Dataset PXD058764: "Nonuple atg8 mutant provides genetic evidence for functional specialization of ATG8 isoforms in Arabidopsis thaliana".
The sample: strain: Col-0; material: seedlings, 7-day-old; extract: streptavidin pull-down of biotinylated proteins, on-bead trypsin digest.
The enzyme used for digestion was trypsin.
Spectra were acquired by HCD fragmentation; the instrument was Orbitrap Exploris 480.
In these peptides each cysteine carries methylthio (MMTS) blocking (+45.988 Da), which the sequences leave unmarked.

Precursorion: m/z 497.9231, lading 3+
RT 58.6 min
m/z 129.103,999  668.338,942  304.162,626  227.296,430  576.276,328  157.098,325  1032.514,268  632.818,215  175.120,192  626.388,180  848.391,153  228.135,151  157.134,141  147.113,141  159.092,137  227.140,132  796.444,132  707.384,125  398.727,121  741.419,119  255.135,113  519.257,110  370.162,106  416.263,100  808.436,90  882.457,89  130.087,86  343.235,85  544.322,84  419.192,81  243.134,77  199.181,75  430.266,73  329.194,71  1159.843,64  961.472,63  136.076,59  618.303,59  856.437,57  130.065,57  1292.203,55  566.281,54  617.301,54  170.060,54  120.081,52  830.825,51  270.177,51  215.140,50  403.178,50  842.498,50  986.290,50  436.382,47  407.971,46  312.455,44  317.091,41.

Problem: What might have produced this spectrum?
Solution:
#1 GVAINFVTRDDER | very high

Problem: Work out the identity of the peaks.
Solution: 175.12 is y1 +R, 304.16 is y2 +E, 419.19 is y3 +D, 519.26 is y8(2+), 576.28 is y9(2+) +N, 632.82 is y10(2+) +I, 668.34 is y11(2+) +A, 157.10 is b2 +GV, 228.14 is b3 +A, 129.10 is a2, 120.08 is imm F

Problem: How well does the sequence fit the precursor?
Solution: Theory gives m/z 497.9232; the error is then -0.2 ppm.

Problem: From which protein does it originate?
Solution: Eukaryotic initiation factor 4A-1 (EIF4A1, P41376), residues 376 to 388 (shared; other genes: 2).

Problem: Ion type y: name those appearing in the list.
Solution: y1, y2, y3, y8, y9, y10 and y11.